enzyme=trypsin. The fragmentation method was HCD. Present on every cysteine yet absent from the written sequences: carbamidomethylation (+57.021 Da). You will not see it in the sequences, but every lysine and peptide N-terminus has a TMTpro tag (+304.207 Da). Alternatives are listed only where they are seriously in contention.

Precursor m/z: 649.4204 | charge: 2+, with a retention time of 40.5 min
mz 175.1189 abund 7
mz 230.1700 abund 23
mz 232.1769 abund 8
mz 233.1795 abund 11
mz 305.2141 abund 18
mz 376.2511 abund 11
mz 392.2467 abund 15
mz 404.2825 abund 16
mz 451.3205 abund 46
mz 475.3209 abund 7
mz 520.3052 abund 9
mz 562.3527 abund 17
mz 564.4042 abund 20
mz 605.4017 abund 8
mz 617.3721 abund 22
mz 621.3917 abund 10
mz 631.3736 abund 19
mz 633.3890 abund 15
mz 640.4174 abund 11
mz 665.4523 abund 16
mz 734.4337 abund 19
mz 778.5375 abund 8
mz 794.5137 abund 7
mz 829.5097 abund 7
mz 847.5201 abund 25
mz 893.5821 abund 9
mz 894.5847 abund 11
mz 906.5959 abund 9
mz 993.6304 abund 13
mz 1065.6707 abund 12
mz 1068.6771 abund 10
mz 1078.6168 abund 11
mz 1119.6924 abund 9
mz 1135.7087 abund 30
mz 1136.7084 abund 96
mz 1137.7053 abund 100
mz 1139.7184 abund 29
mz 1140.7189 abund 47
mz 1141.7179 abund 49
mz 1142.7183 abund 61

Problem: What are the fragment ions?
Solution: 451.3205: y1; 847.5201: b6; 564.4042: y2; 734.4337: b5; 305.2141: tag ion; 562.3527: b3; 665.4523: y3; 633.3890: b4; 392.2467: b1; 640.4174: prec-H2O++; 906.5959: y6; 829.5097: b6-H2O

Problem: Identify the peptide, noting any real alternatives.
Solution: SLGATLK (prob. 90%)

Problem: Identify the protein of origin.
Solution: Delayed-rectifier potassium channel regulatory subunit KCNS2 (Kcns2, O35174), residues 317 to 323; number of other genes with the same peptide: 3.

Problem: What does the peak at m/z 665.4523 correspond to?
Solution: At m/z 665.4523: y3, corresponding to the last 3 residues (TLK), charge 1+.